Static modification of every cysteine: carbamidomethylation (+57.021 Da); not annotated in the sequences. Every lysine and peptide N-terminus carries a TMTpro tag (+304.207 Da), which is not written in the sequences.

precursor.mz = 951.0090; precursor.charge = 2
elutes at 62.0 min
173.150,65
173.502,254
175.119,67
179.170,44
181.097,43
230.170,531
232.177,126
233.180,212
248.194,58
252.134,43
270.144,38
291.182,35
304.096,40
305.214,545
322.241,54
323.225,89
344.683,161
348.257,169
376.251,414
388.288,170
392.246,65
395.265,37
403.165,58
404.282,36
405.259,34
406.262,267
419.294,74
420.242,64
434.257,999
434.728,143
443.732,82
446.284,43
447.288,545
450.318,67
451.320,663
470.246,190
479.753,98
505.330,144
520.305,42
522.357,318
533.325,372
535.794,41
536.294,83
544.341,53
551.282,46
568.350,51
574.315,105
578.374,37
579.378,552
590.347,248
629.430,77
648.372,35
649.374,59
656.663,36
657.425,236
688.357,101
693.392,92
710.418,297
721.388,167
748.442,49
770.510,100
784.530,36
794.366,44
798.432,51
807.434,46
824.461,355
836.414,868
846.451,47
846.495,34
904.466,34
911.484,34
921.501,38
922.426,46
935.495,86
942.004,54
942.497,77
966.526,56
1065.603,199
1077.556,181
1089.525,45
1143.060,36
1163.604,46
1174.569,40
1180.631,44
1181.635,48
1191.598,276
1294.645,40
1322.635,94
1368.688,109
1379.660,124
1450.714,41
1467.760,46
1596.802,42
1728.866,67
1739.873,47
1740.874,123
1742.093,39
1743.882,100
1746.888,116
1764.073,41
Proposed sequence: EVGMDLQNMGAK (prob. 99%)
Molecular formula: C68[13C]14H139N17[15N]4O25S2
Explained intensity: 54%
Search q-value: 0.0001
Organism: Rattus norvegicus
Neutral mass: 1900.003 Da
Order not fixed by the main ion series: L6-Q7
Interpreted peaks:
mz,ion
304.096,internal GMD
305.214,intact tag
403.165,internal VGMD
406.262,a1
434.257,b1
451.320,y1
505.330,a2
522.357,y2
533.325,b2
579.378,y3
590.347,b3
693.392,y4-NH3
710.418,y4
721.388,b4
807.434,y5-NH3
824.461,y5
836.414,b5
935.495,y6-NH3
942.004,precursor-H2O^2
942.497,precursor-NH3^2
1065.603,y7
1077.556,b7
1163.604,y8-NH3
1174.569,b8-NH3
1180.631,y8
1181.635,y8+i
1191.598,b8
1294.645,y9-NH3
1322.635,b9
1368.688,y10
1379.660,b10
1467.760,y11

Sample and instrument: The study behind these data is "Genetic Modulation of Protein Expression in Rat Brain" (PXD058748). Species: Rattus norvegicus. Recorded for this sample: material: whole brain. Protease: trypsin. Acquisition details: instrument Orbitrap Fusion, fragmentation HCD.